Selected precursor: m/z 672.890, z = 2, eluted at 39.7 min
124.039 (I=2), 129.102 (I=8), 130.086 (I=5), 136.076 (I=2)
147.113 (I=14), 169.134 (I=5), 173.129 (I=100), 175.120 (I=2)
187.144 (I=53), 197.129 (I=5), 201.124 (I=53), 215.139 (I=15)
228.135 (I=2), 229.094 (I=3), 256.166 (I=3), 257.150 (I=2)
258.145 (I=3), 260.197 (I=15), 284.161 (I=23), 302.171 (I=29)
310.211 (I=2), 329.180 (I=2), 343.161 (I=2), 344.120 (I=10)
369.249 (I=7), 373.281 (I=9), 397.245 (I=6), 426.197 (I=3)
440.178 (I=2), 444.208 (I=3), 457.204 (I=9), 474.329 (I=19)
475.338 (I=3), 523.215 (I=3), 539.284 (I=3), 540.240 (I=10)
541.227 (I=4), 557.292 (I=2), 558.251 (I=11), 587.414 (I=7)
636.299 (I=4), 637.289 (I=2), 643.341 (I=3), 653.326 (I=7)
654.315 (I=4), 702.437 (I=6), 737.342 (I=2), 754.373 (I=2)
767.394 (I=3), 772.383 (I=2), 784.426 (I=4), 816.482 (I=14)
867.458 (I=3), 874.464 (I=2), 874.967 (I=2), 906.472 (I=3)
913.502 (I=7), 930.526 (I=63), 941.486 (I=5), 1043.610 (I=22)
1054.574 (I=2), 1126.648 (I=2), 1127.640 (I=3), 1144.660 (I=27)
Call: SLTINNDITLLK
P(correct): 99%
Chemical formula: C59H105N15O20; Theoretical neutral mass: 1343.7660 Da; Matched intensity: 82%; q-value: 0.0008; Source protein: Chymotrypsinogen A (P00766); Location: 96-107; Precursor neutral mass: 1343.765 Da; Specificity: one end was not made by the enzyme; Residues the ladder does not order: S1-L2
Peak labels:
mz,ion
173.13,a2
930.53,y8
201.12,b2
187.14,int(LT-CO)
302.17,b3
1144.66,y10
284.16,b3-H2O
1043.61,y9
474.33,y4
215.14,int(LT)
260.20,y2
147.11,y1
816.48,y7
344.12,int(NND)
373.28,y3
457.20,int(INND)
129.10,y1-H2O
587.41,y5
913.50,y8-NH3
702.44,y6
397.25,b4-H2O
197.13,int(LT-H2O)
130.09,y1-NH3
229.09,int(NN)
1127.64,y10-NH3
643.34,b6
444.21,int(NDIT)
228.14,int(IN)
329.18,int(TIN)
1126.65,y10-H2O
343.16,int(NDI)

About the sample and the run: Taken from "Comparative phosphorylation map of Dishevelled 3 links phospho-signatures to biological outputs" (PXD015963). Source organism: Homo sapiens. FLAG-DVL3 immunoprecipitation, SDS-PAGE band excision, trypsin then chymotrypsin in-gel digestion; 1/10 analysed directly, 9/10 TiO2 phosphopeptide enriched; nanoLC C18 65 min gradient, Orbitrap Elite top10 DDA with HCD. Experimental condition: strain: HEK293T; material: cells, anti-FLAG immunoprecipitate (DVL3 gel band); genotype: FLAG-DVL3 overexpression; treatment: PKCδ co-expression; extract: unenriched digest. Protease for the digest: trypsin. The measurements used LTQ Orbitrap Elite as the mass spectrometer and HCD for fragmentation.